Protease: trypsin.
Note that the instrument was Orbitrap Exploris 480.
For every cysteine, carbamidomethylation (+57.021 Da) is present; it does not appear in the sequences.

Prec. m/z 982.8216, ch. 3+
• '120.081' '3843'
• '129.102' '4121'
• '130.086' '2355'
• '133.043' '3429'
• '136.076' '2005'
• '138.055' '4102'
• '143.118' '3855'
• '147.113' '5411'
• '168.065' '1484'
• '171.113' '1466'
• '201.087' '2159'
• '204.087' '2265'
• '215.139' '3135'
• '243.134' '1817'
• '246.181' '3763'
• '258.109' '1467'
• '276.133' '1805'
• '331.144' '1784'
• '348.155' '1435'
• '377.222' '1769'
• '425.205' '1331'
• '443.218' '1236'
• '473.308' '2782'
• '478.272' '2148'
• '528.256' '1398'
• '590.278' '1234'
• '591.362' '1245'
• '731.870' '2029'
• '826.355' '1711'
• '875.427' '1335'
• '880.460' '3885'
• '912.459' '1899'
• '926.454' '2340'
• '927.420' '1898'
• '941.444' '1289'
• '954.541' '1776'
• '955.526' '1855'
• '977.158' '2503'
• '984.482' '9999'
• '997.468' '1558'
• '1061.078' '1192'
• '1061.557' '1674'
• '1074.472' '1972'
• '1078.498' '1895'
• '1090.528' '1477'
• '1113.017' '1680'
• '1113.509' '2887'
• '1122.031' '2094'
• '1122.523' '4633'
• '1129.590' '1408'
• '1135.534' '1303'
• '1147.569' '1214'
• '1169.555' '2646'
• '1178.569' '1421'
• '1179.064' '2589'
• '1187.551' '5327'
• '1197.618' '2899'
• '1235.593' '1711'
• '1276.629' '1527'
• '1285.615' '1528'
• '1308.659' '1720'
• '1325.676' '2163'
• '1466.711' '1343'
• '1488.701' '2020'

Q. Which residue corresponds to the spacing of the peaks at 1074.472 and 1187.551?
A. The difference is 113.079, which corresponds to leucine or isoleucine (L/I), residue mass 113.084.

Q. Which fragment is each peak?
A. immonium F at 120.081; y1-H2O at 129.102; y1-NH3 at 130.086; immonium C(cam) at 133.043; immonium Y at 136.076; a2 at 143.118; y1 at 147.113; b2 at 171.113; internal LT at 215.139; y2 at 246.181; internal EQ at 258.109; b3 at 331.144; y3 at 377.222; y4 at 478.272; y5 at 591.362; y12++ at 731.870; b7 at 826.355; b15++ at 875.427; y15++ at 880.460; y8 at 954.541; p-NH3+++ at 977.158; b9 at 1074.472; b18++ at 1078.498; b19-H2O++ at 1113.017; b19-NH3++ at 1113.509; b19++ at 1122.031; y19++ at 1129.590; b10-H2O at 1169.555; b20++ at 1178.569; b20++ isotope at 1179.064; b10 at 1187.551; y10 at 1197.618; b22-H2O++ at 1276.629; b22++ at 1285.615; y22++ at 1308.659; y11 at 1325.676; b13-H2O at 1466.711

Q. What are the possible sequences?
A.
* GICTEQHTFLPLSHQNEYSILTMVK | 99%

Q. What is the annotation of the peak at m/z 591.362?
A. m/z: 591.362 | Ion: y5 | Description: the last 5 residues (LTMVK), charge 1+

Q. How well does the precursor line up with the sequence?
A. theoretical_mz=982.8211; error=+0.5 ppm.

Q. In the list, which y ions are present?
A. y1, y2, y3, y4, y5, y8, y10, y11, y12, y15, y19 and y22.